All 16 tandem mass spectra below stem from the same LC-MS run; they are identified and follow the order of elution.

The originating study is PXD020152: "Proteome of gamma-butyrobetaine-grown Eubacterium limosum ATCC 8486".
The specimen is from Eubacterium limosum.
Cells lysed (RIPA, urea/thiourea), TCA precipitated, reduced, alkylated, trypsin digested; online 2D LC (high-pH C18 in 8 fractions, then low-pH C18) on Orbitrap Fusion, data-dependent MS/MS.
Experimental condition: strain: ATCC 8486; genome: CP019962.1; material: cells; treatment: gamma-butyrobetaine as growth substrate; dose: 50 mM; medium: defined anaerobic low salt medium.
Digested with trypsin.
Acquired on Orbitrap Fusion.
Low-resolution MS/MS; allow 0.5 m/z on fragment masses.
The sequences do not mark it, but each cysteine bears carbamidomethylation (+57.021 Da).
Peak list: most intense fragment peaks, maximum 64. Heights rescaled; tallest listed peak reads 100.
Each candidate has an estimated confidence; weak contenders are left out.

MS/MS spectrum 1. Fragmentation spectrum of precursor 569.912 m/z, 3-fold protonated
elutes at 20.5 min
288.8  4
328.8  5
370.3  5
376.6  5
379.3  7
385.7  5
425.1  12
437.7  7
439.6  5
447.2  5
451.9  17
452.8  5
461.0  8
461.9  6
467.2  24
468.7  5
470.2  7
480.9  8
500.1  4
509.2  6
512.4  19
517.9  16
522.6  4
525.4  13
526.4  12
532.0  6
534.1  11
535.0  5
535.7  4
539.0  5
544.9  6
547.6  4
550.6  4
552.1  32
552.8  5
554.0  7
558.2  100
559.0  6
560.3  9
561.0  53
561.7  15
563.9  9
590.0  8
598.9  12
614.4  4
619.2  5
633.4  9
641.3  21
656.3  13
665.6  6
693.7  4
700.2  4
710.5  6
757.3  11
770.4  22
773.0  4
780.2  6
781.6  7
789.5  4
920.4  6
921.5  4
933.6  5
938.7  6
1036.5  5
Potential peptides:
#1 EKETGETYEESYDK (0.99)
Matched peaks: 425.1 -> y3, 512.4 -> y4, 641.3 -> y5, 770.4 -> y6, 467.2 -> y7 2+, 517.9 -> y8 2+, 534.1 -> b9 2+, 598.9 -> b10 2+, 656.3 -> b6-H2O, 757.3 -> b7-H2O, 525.4 -> b9-H2O 2+, 633.4 -> b11-H2O 2+, 563.9 -> precursor-H2O 3+

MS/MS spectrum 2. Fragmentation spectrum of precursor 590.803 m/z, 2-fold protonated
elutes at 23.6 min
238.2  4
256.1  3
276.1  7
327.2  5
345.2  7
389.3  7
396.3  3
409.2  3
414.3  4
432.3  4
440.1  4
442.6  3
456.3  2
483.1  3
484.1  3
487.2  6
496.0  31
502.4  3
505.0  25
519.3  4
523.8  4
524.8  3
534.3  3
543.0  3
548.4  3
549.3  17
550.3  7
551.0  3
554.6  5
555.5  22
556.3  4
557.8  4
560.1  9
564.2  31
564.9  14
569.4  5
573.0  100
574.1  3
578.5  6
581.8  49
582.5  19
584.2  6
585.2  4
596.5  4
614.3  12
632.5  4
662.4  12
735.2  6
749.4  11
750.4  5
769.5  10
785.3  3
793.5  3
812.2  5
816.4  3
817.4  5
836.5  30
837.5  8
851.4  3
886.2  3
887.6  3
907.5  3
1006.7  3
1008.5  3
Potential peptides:
#1 ATTASSICITR (0.99)
Matched peaks: 389.3 -> y3, 549.3 -> y4, 662.4 -> y5, 749.4 -> y6, 836.5 -> y7, 907.5 -> y8, 1008.5 -> y9, 505.0 -> y9 2+, 555.5 -> y10 2+, 345.2 -> b4, 432.3 -> b5, 519.3 -> b6, 632.5 -> b7, 496.0 -> y9-H2O 2+, 256.1 -> b3-H2O, 327.2 -> b4-H2O, 414.3 -> b5-H2O, 614.3 -> b7-H2O, 581.8 -> precursor-H2O 2+, 550.3 -> y4 isotope, 750.4 -> y6 isotope, 837.5 -> y7 isotope

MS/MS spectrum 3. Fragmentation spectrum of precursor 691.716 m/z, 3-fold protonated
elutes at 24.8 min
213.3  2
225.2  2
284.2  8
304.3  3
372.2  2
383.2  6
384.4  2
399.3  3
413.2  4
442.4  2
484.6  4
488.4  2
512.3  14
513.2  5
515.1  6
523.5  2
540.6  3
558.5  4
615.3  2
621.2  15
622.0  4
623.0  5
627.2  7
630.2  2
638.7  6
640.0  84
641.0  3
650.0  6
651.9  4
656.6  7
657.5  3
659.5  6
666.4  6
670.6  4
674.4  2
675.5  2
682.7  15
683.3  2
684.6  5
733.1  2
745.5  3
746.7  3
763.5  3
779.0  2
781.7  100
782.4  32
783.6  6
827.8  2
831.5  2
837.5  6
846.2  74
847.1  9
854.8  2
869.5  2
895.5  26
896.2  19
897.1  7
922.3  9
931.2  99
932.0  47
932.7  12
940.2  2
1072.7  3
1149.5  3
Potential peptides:
#1 VIAVEPTGSPVLSEGKAGPHK (0.90)
Matched peaks: 682.7 -> y14 2+, 733.1 -> y15 2+, 781.7 -> y16 2+, 846.2 -> y17 2+, 931.2 -> y19 2+, 621.2 -> y19 3+, 213.3 -> b2, 383.2 -> b4, 922.3 -> y19-H2O 2+, 512.3 -> b5 or y10 2+, 895.5 -> y18 2+ or b19 2+

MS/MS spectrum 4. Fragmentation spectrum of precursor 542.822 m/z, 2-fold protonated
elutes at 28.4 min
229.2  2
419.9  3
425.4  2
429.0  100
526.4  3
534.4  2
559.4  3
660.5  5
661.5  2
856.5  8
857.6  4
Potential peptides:
#1 LDPVTGTLIR (0.90)
Matched peaks: 559.4 -> y5, 660.5 -> y6, 856.5 -> y8, 429.0 -> y8 2+, 229.2 -> b2, 526.4 -> b5, 419.9 -> y8-H2O 2+, 661.5 -> y6 isotope, 857.6 -> y8 isotope

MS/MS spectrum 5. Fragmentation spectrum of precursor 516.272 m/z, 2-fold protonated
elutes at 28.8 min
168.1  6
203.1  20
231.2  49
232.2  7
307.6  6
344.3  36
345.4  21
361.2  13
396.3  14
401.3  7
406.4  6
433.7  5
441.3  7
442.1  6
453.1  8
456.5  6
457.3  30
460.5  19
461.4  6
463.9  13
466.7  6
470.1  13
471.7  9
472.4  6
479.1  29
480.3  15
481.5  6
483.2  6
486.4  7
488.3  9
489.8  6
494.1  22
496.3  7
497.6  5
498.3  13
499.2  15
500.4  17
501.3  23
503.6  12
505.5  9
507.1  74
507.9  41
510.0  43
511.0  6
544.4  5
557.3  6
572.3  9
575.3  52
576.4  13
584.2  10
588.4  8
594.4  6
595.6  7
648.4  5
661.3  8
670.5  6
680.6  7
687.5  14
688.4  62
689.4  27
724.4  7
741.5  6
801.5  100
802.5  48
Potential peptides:
#1 TELLDDLRG (0.99)
Matched peaks: 460.5 -> y4, 575.3 -> y5, 688.4 -> y6, 801.5 -> y7, 231.2 -> b2, 344.3 -> b3, 457.3 -> b4, 572.3 -> b5, 687.5 -> b6, 557.3 -> y5-H2O, 203.1 -> a2, 544.4 -> a5, 507.1 -> precursor-H2O 2+, 461.4 -> y4 isotope, 576.4 -> y5 isotope, 689.4 -> y6 isotope, 802.5 -> y7 isotope

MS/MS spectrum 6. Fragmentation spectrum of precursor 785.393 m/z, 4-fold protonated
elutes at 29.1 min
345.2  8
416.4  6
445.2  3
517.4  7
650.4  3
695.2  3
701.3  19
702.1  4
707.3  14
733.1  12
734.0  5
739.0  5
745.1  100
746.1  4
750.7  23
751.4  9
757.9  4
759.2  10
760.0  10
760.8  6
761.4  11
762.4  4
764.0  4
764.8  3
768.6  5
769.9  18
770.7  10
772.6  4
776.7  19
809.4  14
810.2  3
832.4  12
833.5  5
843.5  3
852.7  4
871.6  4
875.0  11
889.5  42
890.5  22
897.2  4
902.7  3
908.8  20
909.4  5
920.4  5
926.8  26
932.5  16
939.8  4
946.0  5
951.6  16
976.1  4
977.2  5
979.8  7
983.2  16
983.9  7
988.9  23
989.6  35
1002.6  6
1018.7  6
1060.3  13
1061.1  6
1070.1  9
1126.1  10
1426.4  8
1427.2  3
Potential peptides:
#1 NLTVLHTNDMHGALVSSGTSTIGADETAGIR (0.90)
Matched peaks: 345.2 -> y3, 416.4 -> y4, 517.4 -> y5, 761.4 -> y7, 832.4 -> y8, 889.5 -> y9, 445.2 -> y9 2+, 1002.6 -> y10, 809.4 -> b15 2+, 1018.7 -> b20 2+, 769.9 -> b23 3+, 875.0 -> b26 3+, 908.8 -> b27 3+, 1426.4 -> b29 2+, 951.6 -> b29 3+, 988.9 -> b30 3+, 843.5 -> b16-H2O 2+, 745.1 -> b22-H2O 3+ or b22-NH3 3+, 833.5 -> y8 isotope, 890.5 -> y9 isotope

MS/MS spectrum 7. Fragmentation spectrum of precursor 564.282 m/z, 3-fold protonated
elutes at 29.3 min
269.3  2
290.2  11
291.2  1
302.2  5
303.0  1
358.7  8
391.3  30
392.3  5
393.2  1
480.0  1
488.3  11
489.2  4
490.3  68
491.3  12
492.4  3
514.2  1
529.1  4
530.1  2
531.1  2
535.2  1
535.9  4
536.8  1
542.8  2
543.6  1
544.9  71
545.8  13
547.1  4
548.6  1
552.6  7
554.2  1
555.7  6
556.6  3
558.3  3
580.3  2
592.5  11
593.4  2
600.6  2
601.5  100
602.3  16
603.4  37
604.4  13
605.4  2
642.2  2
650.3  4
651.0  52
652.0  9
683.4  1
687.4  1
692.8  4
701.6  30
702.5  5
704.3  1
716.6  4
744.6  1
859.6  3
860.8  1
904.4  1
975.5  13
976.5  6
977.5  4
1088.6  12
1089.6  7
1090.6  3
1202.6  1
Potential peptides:
#1 EALAM[Oxidation]GADEAILVTDR (0.90)
Matched peaks: 290.2 -> y2, 391.3 -> y3, 490.3 -> y4, 603.4 -> y5, 302.2 -> y5 2+, 716.6 -> y6, 358.7 -> y6 2+, 904.4 -> b9, 975.5 -> b10, 488.3 -> b10 2+, 1088.6 -> b11, 544.9 -> b11 2+, 601.5 -> b12 2+, 651.0 -> b13 2+, 701.6 -> b14 2+, 535.9 -> b11-H2O 2+, 592.5 -> b12-H2O 2+, 392.3 -> y3 isotope, 491.3 -> y4 isotope, 604.4 -> y5 isotope, 976.5 -> b10 isotope, 1089.6 -> b11 isotope

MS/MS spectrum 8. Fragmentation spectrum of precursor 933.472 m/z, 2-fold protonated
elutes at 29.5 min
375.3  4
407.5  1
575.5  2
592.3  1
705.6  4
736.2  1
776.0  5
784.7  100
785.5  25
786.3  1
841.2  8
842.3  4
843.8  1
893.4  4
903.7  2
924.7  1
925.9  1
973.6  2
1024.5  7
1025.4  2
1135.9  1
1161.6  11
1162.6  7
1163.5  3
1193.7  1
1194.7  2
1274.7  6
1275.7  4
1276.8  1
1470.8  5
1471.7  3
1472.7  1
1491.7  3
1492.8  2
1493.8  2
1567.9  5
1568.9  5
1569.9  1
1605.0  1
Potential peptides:
#1 ANIPPVLHMGSCVDISR (0.99)
Matched peaks: 375.3 -> y3, 893.4 -> y8, 1024.5 -> y9, 1161.6 -> y10, 1274.7 -> y11, 1470.8 -> y13, 1567.9 -> y14, 784.7 -> y14 2+, 841.2 -> y15 2+, 705.6 -> b7, 973.6 -> b9, 1491.7 -> b14, 1025.4 -> y9 isotope, 1162.6 -> y10 isotope, 1275.7 -> y11 isotope, 1471.7 -> y13 isotope, 1492.8 -> b14 isotope, 1568.9 -> y14 isotope

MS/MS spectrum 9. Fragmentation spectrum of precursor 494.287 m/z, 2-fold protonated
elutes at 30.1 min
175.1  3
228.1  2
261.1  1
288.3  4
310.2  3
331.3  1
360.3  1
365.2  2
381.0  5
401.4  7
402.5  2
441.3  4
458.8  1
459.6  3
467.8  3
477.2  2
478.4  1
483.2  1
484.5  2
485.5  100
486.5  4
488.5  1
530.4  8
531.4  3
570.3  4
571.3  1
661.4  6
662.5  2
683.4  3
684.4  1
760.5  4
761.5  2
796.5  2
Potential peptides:
#1 QVVMELLR (0.99)
Matched peaks: 175.1 -> y1, 288.3 -> y2, 401.4 -> y3, 530.4 -> y4, 661.4 -> y5, 760.5 -> y6, 381.0 -> y6 2+, 310.2 -> b3-NH3, 441.3 -> b4-NH3, 570.3 -> b5-NH3, 683.4 -> b6-NH3, 796.5 -> b7-NH3, 485.5 -> precursor-H2O 2+, 402.5 -> y3 isotope, 531.4 -> y4 isotope, 571.3 -> b5-NH3 isotope, 662.5 -> y5 isotope, 684.4 -> b6-NH3 isotope, 761.5 -> y6 isotope

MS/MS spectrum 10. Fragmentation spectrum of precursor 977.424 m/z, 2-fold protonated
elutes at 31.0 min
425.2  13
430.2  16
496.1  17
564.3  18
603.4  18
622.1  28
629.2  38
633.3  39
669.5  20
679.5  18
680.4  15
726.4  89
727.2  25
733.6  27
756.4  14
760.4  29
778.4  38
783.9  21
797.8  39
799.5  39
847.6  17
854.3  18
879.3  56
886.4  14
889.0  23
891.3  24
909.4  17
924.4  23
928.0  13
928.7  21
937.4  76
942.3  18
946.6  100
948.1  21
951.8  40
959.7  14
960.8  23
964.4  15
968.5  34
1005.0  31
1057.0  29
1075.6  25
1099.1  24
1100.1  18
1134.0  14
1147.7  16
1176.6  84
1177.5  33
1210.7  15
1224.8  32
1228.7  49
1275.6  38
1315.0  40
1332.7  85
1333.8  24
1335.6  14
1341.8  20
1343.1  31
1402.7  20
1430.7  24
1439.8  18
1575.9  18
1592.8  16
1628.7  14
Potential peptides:
#1 DFVEMGVTEGYTEADYK (0.99)
Matched peaks: 425.2 -> y3, 726.4 -> y6, 946.6 -> y8, 1075.6 -> y9, 1176.6 -> y10, 1275.6 -> y11, 1332.7 -> y12, 1592.8 -> y14, 778.4 -> b7, 879.3 -> b8, 1228.7 -> b11, 760.4 -> b7-H2O, 968.5 -> precursor-H2O 2+, 727.2 -> y6 isotope, 1177.5 -> y10 isotope, 1333.8 -> y12 isotope

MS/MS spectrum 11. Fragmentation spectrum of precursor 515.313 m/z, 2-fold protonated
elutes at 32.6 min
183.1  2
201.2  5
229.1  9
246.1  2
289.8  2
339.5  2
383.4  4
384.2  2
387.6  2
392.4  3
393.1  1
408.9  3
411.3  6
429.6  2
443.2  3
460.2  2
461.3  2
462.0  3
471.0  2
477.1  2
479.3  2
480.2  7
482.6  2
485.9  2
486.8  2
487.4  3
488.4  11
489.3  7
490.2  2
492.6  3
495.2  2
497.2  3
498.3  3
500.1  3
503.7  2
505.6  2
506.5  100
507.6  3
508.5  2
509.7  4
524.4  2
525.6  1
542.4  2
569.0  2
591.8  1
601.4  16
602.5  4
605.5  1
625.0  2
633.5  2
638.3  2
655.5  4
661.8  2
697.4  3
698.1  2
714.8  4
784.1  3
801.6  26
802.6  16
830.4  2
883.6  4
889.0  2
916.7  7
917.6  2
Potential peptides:
#1 IDSLIELVK (0.99)
Matched peaks: 246.1 -> y2, 488.4 -> y4, 601.4 -> y5, 801.6 -> y7, 916.7 -> y8, 229.1 -> b2, 542.4 -> b5, 883.6 -> b8, 411.3 -> b4-H2O, 201.2 -> a2, 506.5 -> precursor-H2O 2+, 602.5 -> y5 isotope, 802.6 -> y7 isotope, 917.6 -> y8 isotope

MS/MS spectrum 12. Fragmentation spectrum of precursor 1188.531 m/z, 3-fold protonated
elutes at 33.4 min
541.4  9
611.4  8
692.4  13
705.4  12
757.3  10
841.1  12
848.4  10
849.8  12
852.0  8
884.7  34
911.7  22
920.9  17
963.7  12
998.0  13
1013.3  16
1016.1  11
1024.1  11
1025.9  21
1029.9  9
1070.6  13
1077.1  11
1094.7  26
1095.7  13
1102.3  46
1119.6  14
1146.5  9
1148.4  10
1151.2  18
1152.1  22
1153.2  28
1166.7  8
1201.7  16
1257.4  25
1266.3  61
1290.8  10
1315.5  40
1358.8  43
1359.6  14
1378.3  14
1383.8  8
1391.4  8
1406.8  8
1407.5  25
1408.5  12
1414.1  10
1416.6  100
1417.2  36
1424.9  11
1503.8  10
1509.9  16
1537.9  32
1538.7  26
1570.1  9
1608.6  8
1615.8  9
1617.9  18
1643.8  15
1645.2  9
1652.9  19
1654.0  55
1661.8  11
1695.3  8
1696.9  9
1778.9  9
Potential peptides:
#1 FIGGDGWDSVQVDYADAAQGQYFANHYAADSPK (0.90)
Matched peaks: 1383.8 -> y12, 692.4 -> y12 2+, 1696.9 -> y15, 884.7 -> y16 2+, 1013.3 -> y19 2+, 1094.7 -> y20 2+, 1152.1 -> y21 2+, 1201.7 -> y22 2+, 1315.5 -> y24 2+, 1358.8 -> y25 2+, 1416.6 -> y26 2+, 1537.9 -> y28 2+, 1102.3 -> y31 3+, 848.4 -> b8, 705.4 -> a7

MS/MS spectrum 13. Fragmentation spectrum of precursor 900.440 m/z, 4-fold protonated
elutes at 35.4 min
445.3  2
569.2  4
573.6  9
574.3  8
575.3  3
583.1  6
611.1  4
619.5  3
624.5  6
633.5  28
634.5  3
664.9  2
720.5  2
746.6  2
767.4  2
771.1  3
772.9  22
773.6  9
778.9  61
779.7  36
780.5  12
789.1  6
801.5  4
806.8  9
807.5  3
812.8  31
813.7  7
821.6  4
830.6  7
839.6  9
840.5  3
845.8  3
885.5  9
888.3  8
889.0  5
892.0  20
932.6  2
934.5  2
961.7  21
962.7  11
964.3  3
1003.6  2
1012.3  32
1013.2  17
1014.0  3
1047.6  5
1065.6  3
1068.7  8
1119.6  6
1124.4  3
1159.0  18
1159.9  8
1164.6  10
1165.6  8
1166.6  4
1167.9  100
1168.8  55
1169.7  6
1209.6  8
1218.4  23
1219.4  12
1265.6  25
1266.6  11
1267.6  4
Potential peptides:
#1 SDEIKDFETVTPTLTFDPFEEVKEPMPETVK (0.90)
Matched peaks: 801.5 -> y7, 888.3 -> y15 2+, 1012.3 -> y17 2+, 1068.7 -> y18 2+, 1167.9 -> y20 2+, 778.9 -> y20 3+, 1218.4 -> y21 2+, 812.8 -> y21 3+, 445.3 -> b4, 1065.6 -> b9, 1164.6 -> b10, 1265.6 -> b11, 633.5 -> b11 2+, 839.6 -> b15 2+, 1159.0 -> y20-H2O 2+, 1047.6 -> b9-H2O, 573.6 -> y5 or b5, 961.7 -> y16 2+ or b17-H2O 2+, 1165.6 -> b10 isotope, 1266.6 -> b11 isotope

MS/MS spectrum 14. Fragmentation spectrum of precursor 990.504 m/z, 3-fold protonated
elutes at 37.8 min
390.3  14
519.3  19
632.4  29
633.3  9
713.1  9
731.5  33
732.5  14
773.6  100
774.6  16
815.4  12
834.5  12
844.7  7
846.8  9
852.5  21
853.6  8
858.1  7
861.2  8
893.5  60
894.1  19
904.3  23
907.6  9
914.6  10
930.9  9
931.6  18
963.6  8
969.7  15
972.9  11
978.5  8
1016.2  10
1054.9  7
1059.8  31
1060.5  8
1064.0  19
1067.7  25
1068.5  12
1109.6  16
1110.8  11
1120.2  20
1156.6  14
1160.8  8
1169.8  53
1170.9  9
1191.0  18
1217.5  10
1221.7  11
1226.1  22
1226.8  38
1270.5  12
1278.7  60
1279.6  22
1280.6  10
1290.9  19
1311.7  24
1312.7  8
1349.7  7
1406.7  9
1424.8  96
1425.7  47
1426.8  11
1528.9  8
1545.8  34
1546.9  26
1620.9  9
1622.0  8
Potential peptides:
#1 AGPSTPVEISGLSDIPVAGDDFIVLENEK (0.90)
Matched peaks: 390.3 -> y3, 519.3 -> y4, 632.4 -> y5, 731.5 -> y6, 844.7 -> y7, 1221.7 -> y10, 1278.7 -> y11, 1349.7 -> y12, 1545.8 -> y14, 773.6 -> y14 2+, 930.9 -> y17 2+, 1016.2 -> y19 2+, 1059.8 -> y20 2+, 852.5 -> b9, 1109.6 -> b12, 1311.7 -> b14, 1424.8 -> b15, 713.1 -> b15 2+, 1620.9 -> b17, 846.8 -> b18 2+, 1064.0 -> b22 2+, 1120.2 -> b23 2+, 1169.8 -> b24 2+, 1226.1 -> b25 2+, 1290.9 -> b26 2+, 1528.9 -> y14-NH3, 834.5 -> b9-H2O, 1406.7 -> b15-H2O, 1160.8 -> b24-H2O 2+, 633.3 -> y5 isotope, 732.5 -> y6 isotope, 853.6 -> b9 isotope, 1279.6 -> y11 isotope, 1312.7 -> b14 isotope, 1425.7 -> b15 isotope, 1546.9 -> y14 isotope, 1622.0 -> b17 isotope

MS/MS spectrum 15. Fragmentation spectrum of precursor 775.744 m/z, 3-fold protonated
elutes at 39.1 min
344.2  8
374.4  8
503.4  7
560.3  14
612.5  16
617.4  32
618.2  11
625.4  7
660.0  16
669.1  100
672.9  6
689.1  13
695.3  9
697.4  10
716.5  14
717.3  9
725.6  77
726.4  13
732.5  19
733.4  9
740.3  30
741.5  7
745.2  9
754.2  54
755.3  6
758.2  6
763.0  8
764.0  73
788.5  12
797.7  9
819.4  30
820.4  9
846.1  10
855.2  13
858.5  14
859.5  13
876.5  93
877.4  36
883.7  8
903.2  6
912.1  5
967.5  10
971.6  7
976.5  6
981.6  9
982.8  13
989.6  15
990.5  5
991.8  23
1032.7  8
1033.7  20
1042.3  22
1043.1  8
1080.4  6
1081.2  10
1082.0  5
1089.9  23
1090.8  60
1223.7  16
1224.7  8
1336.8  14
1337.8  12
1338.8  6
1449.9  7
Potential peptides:
#1 IETPALENIELLLGSDGGENLK (0.99)
Matched peaks: 374.4 -> y3, 503.4 -> y4, 560.3 -> y5, 617.4 -> y6, 732.5 -> y7, 819.4 -> y8, 876.5 -> y9, 989.6 -> y10, 672.9 -> y13 2+, 991.8 -> y19 2+, 1042.3 -> y20 2+, 344.2 -> b3, 625.4 -> b6, 981.6 -> b9, 1223.7 -> b11, 612.5 -> b11 2+, 1336.8 -> b12, 669.1 -> b12 2+, 1449.9 -> b13, 725.6 -> b13 2+, 754.2 -> b14 2+, 797.7 -> b15 2+, 855.2 -> b16 2+, 883.7 -> b17 2+, 912.1 -> b18 2+, 976.5 -> b19 2+, 858.5 -> y9-H2O, 971.6 -> y10-H2O, 982.8 -> y19-H2O 2+, 660.0 -> b12-H2O 2+, 716.5 -> b13-H2O 2+, 745.2 -> b14-H2O 2+, 788.5 -> b15-H2O 2+, 846.1 -> b16-H2O 2+, 903.2 -> b18-H2O 2+, 967.5 -> b19-H2O 2+, 1081.2 -> b21-H2O 2+, 618.2 -> y6 isotope, 733.4 -> y7 isotope, 820.4 -> y8 isotope, 877.4 -> y9 isotope, 990.5 -> y10 isotope, 1224.7 -> b11 isotope, 1337.8 -> b12 isotope

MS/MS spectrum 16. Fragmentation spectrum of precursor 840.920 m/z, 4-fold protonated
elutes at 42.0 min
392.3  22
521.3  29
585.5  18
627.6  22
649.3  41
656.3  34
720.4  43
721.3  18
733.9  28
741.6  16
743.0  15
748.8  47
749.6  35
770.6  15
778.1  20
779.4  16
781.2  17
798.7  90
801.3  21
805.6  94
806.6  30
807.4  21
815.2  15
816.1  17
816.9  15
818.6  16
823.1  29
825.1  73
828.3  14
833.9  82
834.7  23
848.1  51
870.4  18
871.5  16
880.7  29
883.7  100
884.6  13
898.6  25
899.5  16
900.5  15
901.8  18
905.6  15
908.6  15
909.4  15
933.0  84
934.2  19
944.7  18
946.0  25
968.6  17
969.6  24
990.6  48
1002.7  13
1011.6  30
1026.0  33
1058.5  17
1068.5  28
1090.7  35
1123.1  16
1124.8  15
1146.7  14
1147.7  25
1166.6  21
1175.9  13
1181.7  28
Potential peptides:
#1 IVVDTVAAELGLDEAVVGDLAYNAELAQEGCR (0.90)
Matched peaks: 392.3 -> y3, 521.3 -> y4, 649.3 -> y5, 720.4 -> y6, 805.6 -> y14 2+, 833.9 -> y15 2+, 883.7 -> y16 2+, 933.0 -> y17 2+, 968.6 -> y18 2+, 1090.7 -> y20 2+, 1175.9 -> y22 2+, 898.6 -> b9, 1011.6 -> b10, 1068.5 -> b11, 1181.7 -> b12, 798.7 -> b16 2+, 848.1 -> b17 2+, 990.6 -> b20 2+, 1026.0 -> b21 2+, 721.3 -> y6 isotope, 899.5 -> b9 isotope